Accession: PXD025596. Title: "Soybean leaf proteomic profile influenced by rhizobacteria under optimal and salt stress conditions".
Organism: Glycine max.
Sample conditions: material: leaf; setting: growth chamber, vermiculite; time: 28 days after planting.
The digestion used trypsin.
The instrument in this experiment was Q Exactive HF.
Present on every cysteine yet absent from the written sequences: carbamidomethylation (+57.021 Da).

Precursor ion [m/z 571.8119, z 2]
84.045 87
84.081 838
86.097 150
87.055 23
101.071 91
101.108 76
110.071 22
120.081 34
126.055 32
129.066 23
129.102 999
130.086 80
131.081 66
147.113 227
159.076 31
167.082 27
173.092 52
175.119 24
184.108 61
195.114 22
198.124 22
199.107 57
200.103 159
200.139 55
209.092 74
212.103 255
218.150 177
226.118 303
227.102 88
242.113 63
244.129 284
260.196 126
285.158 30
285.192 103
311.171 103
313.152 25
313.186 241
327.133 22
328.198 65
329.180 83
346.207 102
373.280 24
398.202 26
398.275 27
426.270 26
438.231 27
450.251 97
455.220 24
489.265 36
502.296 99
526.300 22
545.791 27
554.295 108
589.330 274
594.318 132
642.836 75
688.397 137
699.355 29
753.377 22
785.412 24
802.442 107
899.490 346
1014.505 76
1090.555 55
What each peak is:
m/z 147.11: y_1 +K
m/z 218.15: y_2 +A
m/z 346.21: y_3 +Q
m/z 502.30: y_5 +GV
m/z 589.33: y_6 +S
m/z 688.40: y_7 +V
m/z 802.44: y_8 +N
m/z 899.49: y_9 +P
m/z 450.25: y_9²⁺
m/z 1014.51: y_10 +D
m/z 244.13: b_2 +KD
m/z 455.22: b_4 +PN
m/z 554.30: b_5 +V
m/z 129.10: y_1-H2O
m/z 130.09: y_1-NH3
m/z 200.14: y_2-H2O
m/z 328.20: y_3-H2O
m/z 329.18: y_3-NH3
m/z 785.41: y_8-NH3
m/z 226.12: b_2-H2O
m/z 227.10: b_2-NH3
m/z 101.11: a_1
m/z 313.19: a_3
m/z 526.30: a_5
m/z 184.11: PN-CO internal
m/z 200.10: QA internal
m/z 212.10: PN internal
m/z 285.16: GVQ internal
m/z 311.17: PNV internal
m/z 398.20: PNVS internal
m/z 84.05: Q-NH3 immonium
m/z 84.08: K-NH3 immonium
m/z 87.06: N immonium
m/z 101.07: Q immonium
Peptide matches: {"KDPNVSGVQAK": "99%"}
Modified residues: none; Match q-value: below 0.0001; Observed mass: 1141.609 Da; Stretches of unproven order: G7-V8